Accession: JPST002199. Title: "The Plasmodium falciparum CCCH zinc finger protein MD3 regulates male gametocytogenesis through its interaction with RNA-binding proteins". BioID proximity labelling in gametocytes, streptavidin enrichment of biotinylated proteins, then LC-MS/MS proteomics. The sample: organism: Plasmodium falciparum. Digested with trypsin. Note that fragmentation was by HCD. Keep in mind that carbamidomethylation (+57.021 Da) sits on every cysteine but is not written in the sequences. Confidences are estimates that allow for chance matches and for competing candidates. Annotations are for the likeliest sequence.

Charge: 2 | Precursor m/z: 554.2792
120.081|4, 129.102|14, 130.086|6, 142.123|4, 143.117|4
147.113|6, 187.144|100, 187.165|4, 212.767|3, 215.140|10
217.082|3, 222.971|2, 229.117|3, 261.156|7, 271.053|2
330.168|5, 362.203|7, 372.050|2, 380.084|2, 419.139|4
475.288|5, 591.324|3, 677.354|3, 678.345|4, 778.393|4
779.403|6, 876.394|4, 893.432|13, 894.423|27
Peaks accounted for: 147.113 is y1 +K; 261.156 is y2 +N; 362.203 is y3 +T; 475.288 is y4 +L; 677.354 is y6 +SD; 778.393 is y7 +T; 893.432 is y8 +D; 215.140 is b2 +TI; 330.168 is b3 +D; 129.102 is y1-H2O; 130.086 is y1-NH3; 876.394 is y8-NH3; 187.144 is a2; 217.082 is internal-DT; 419.139 is internal-DTSD
Proposed peptide: TIDTSDLTNK (very high)
Modifications: none; Chemical formula: C45H78N12O20; Calculated mass: 1106.5455 Da; Precursor error: -1.5 ppm; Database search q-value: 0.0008; Observed mass: 1106.544 Da; Termini: one end was not made by the enzyme; Residues whose order the peaks leave open: T1-I2, S5-D6